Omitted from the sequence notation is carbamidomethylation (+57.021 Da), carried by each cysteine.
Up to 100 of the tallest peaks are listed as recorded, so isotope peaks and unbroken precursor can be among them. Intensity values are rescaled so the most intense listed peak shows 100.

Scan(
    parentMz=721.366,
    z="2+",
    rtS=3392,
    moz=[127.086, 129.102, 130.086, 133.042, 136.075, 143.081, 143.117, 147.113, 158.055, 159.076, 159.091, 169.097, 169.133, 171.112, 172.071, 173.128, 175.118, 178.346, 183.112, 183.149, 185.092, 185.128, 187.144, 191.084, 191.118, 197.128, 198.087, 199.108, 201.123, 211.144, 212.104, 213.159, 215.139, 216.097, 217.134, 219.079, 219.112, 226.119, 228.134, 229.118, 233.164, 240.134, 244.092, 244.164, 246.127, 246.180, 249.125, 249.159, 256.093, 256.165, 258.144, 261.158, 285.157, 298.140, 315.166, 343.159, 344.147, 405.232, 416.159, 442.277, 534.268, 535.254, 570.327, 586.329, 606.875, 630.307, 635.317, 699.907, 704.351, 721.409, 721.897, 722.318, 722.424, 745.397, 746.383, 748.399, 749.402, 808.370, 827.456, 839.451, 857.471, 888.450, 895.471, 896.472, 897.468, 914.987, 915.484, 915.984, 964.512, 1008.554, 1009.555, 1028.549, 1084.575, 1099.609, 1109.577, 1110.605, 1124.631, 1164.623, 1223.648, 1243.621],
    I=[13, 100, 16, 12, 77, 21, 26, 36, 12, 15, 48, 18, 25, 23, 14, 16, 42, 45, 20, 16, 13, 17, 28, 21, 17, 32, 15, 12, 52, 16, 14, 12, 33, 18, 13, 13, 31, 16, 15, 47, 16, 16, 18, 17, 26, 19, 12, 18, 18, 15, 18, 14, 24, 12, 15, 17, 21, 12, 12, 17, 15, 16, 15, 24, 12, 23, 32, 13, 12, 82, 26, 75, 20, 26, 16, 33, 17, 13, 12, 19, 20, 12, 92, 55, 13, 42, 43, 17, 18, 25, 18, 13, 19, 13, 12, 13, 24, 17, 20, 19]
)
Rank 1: SMNTLFLTEMVR - 90%
Modified residues: none
Formula: C62H104N16O19S2
Calculated mass: 1440.7105 Da
Share of listed intensity explained: 18%
Bonds covered: 8 of 11
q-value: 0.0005
Observed mass: 1440.717 Da
Order not fixed by the main ion series: S1-M2, N3-T4, M10-V11
Assigned peaks: 895.471 (y(7)+), 896.472 (y(7)+ iso1), 175.118 (y(1)+), 748.399 (y(6)+), 635.317 (y(5)+), 1008.554 (y(8)+), 191.084 (a(2)+), 1223.648 (y(10)+), 1009.555 (y(8)+ iso1), 749.402 (y(6)+ iso1), 534.268 (y(4)+), 219.079 (b(2)+), 897.468 (y(7)+ iso2), 416.159 (b(4)-H2O+), 405.232 (y(3)+)

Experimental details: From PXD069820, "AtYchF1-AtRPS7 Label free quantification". The biological source of the sample is Arabidopsis thaliana. Total protein from 11-day-old whole seedlings, chloroform-methanol precipitation, urea lysis, DTT/iodoacetamide, overnight tryptic digestion, C18 desalting; label-free LC-MS/MS on an Orbitrap Fusion Lumos. Sample conditions: material: whole seedlings; time: 11 days old. The sample was digested using trypsin. Acquisition: HCD on Orbitrap Fusion Lumos.